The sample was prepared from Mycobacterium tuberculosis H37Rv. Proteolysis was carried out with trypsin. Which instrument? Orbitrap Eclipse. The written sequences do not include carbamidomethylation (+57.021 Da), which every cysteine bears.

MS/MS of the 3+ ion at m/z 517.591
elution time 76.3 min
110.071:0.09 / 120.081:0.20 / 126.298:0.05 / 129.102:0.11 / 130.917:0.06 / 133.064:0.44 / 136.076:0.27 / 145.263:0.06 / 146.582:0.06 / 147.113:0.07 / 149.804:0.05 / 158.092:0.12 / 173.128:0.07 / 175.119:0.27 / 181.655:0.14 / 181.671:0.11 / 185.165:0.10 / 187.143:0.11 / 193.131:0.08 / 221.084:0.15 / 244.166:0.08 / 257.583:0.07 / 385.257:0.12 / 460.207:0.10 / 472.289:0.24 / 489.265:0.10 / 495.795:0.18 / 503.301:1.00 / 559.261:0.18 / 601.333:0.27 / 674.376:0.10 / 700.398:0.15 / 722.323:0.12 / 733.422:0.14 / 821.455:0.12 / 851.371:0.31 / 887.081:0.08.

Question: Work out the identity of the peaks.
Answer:
  175.12 y1 +R
  385.26 y3 +PL
  193.13 y3++
  472.29 y4 +S
  601.33 y5 +E
  700.40 y6 +V
  559.26 b4
  722.32 b5 +Y
  851.37 b6 +E
  158.09 y1-NH3
  136.08 imm. Y

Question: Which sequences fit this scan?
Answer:
1. TRWDYEVESPLR	99%